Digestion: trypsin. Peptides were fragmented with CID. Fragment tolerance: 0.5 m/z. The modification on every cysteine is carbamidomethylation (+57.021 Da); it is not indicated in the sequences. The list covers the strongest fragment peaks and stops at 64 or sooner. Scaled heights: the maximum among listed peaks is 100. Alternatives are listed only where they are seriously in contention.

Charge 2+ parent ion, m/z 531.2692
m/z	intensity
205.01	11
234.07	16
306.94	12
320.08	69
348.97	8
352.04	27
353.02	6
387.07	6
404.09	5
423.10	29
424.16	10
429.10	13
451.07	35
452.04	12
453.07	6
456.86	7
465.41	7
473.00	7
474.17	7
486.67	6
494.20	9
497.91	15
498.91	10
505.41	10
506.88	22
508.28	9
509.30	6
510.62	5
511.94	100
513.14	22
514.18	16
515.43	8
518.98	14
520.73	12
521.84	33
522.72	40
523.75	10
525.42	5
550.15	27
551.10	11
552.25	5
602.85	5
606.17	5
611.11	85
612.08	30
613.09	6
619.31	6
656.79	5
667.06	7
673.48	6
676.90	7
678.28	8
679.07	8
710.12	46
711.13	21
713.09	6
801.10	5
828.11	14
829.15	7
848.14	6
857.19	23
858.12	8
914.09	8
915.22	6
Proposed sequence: FGFVVYDSK - confident, 99%
PTMs: none
Molecular formula: C52H72N10O14
Precursor mass error: +0.8 ppm
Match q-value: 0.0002
Observed mass: 1060.524 Da
Peaks accounted for:
205.01  b2+
234.07  y2+
348.97  y3+
352.04  b3+
353.02  b3+ isotope
429.10  y7++
451.07  b4+
452.04  b4+ isotope
511.94  y4+
521.84  p-H2O++
550.15  b5+
551.10  b5+ isotope
611.11  y5+
612.08  y5+ isotope
710.12  y6+
711.13  y6+ isotope
713.09  b6+
828.11  b7+
829.15  b7+ isotope
857.19  y7+
858.12  y7+ isotope